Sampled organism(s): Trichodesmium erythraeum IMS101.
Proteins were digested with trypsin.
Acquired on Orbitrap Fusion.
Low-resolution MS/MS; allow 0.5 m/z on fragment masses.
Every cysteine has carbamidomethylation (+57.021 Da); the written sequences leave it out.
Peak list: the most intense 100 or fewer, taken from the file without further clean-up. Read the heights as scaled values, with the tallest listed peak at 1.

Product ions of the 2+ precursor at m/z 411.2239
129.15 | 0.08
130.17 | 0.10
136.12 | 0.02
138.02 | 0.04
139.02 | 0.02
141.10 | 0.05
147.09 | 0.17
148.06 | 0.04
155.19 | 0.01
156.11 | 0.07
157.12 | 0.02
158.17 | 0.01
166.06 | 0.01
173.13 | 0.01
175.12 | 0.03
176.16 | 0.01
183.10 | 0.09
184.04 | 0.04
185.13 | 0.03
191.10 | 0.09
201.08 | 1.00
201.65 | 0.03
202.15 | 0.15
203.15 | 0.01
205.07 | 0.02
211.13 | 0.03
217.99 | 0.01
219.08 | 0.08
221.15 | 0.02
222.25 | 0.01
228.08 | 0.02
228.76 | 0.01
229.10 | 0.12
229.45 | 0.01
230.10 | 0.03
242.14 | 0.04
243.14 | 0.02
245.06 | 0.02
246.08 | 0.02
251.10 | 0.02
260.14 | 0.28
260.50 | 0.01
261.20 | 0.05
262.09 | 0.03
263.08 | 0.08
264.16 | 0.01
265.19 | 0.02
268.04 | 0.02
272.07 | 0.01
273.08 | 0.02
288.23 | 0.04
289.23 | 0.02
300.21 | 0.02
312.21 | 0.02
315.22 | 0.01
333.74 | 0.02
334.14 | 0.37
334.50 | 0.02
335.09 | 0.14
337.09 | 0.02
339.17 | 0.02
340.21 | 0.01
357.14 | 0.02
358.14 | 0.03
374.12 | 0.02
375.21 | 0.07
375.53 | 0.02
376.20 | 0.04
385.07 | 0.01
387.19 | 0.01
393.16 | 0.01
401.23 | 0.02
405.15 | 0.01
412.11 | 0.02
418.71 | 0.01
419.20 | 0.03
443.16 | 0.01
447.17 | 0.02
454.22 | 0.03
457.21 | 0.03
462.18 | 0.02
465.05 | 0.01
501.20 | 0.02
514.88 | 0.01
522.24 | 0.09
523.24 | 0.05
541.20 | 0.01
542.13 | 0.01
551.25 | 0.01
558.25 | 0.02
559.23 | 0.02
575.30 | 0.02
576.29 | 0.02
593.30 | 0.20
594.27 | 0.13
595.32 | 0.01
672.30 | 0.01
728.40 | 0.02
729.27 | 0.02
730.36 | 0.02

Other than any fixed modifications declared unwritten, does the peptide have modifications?
No, none to report.

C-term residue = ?
K = lysine.

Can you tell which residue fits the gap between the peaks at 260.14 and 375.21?
Here the gap is 115.07, a match for aspartate (D) with its residue mass of 115.03.

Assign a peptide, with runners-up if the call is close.
DLAFDLK 0.99

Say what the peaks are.
201.08 a2, 260.14 y2, 593.30 y5, 147.09 y1, 229.10 b2, 522.24 y4, 129.15 y1-H2O, 375.21 y3, 242.14 y2-H2O, 419.20 a4, 211.13 b2-H2O, 358.14 y3-NH3, 447.17 b4, 357.14 y3-H2O, 575.30 y5-H2O

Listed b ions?
b2 and b4.

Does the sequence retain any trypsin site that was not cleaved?
No missed cleavages.

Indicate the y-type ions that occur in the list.
y1, y2, y3, y4 and y5.

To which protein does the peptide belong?
Orotidine 5'-phosphate decarboxylase (pyrF, Q119B9), residues 129 to 135.